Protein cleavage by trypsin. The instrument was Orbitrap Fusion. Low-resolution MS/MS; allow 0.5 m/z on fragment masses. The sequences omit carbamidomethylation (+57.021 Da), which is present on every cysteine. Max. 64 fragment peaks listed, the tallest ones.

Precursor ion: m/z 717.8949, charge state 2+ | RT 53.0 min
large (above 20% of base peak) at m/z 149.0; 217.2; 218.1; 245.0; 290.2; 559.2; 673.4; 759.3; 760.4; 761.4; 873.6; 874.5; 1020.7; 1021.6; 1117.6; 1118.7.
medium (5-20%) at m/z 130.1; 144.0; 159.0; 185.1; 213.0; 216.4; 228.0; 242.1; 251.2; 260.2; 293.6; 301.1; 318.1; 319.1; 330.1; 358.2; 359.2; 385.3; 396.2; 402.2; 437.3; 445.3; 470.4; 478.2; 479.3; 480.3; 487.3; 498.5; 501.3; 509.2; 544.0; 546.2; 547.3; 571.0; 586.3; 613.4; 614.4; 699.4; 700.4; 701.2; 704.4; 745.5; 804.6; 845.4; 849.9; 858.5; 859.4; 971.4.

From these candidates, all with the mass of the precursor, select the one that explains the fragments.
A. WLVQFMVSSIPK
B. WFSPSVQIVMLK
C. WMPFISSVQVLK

Best fit: C

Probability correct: 0.99
Peak labels:
260.2: y2
359.2: y3
487.3: y4
586.3: y5
673.4: y6
760.4: y7
873.6: y8
437.3: y8++
1020.7: y9
1117.6: y10
318.1: b2
130.1: y1-NH3
242.1: y2-H2O
301.1: b2-NH3
290.2: a2
761.4: y7 isotope
874.5: y8 isotope
1021.6: y9 isotope
1118.7: y10 isotope